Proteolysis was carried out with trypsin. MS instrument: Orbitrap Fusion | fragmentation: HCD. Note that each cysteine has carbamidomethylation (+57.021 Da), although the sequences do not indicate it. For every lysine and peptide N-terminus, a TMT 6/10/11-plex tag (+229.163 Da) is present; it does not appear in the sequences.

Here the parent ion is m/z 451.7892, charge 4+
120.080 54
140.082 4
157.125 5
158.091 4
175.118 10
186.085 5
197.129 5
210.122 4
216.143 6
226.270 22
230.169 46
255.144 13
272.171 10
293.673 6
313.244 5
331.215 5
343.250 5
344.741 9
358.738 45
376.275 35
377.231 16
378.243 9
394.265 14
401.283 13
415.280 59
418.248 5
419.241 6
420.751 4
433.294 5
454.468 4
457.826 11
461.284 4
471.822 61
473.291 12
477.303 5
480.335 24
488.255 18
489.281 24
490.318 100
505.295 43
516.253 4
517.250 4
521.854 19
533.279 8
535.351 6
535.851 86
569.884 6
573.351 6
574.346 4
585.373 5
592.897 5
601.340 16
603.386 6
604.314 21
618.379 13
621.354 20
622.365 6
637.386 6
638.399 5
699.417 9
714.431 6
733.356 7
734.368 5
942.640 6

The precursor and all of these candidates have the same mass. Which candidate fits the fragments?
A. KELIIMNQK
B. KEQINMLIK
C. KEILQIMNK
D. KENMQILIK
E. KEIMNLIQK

Answer: C
Totals of matched b and y ions: 6 for A, 2 for B, 8 for C, 2 for D and 3 for E.

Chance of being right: 99%
Peak identities:
230.169  whole tag
358.738  b2²⁺
376.275  y1
415.280  b3²⁺
471.822  b4²⁺
473.291  y2-NH3
490.318  y2
535.851  b5²⁺
621.354  y3
942.640  b4